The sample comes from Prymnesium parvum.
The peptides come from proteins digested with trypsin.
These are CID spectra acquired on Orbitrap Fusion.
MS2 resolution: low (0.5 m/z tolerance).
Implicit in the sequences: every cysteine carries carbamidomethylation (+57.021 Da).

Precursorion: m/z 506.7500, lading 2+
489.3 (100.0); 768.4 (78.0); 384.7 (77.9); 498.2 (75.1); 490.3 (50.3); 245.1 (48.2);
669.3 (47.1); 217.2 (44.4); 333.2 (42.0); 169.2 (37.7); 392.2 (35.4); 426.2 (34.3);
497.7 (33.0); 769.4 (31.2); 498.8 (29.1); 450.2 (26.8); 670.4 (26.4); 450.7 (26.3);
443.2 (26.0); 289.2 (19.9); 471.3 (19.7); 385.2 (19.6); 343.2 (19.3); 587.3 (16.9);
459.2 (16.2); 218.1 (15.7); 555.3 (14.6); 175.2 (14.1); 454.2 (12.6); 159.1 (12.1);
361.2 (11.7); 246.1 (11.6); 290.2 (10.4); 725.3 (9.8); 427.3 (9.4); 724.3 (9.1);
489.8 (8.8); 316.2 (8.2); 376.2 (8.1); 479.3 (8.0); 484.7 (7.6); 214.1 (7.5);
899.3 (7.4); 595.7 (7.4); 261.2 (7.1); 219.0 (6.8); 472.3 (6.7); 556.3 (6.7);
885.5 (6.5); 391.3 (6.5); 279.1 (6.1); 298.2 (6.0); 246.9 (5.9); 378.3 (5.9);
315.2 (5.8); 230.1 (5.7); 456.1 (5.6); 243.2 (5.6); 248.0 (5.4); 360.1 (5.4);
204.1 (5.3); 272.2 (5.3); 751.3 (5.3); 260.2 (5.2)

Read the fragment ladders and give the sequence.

Precursor m/z = 506.7500, charge = 2+, neutral mass = 1011.485 Da.

y ions, from the C-terminus, starting at water plus a proton (19.018):
y1 175.2: +156.2 = R
y2 289.2: +114.0 = N
y3 426.2: +137.0 = H
y4 555.3: +129.1 = E
y5 669.3: +114.0 = N
y6 768.4: +99.1 = V
y7 899.3: +130.9 = M
MH+ minus the last y ion: 113.2 = L/I

b series from the N-terminal end, starting value H+ (1.007):
b2 245.1: +244.1 = a gap, perhaps D + E, or F + P, or L/I + M, or M(+15.99) + P
b? 587.3: +342.2 = a gap, perhaps R + W
b? 724.3: +137.0 = H
End of the b ladder to MH+ - H2O: 270.2 = a gap, perhaps N + R

With a calculated mass of 1011.492 Da, IMVNEHNR is the matched peptide. Caveat: nothing in these steps tells L from I.

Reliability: near certain
Peak assignments: 175.2 (y1), 217.2 (a2), 245.1 (b2), 272.2 (y2-NH3), 289.2 (y2), 316.2 (a3), 384.7 (y6++), 426.2 (y3), 427.3 (y3 isotope), 450.2 (y7++), 498.2 (precursor-H2O++), 555.3 (y4), 556.3 (y4 isotope), 587.3 (b5), 669.3 (y5), 670.4 (y5 isotope), 724.3 (b6), 751.3 (y6-NH3), 768.4 (y6), 769.4 (y6 isotope), 899.3 (y7)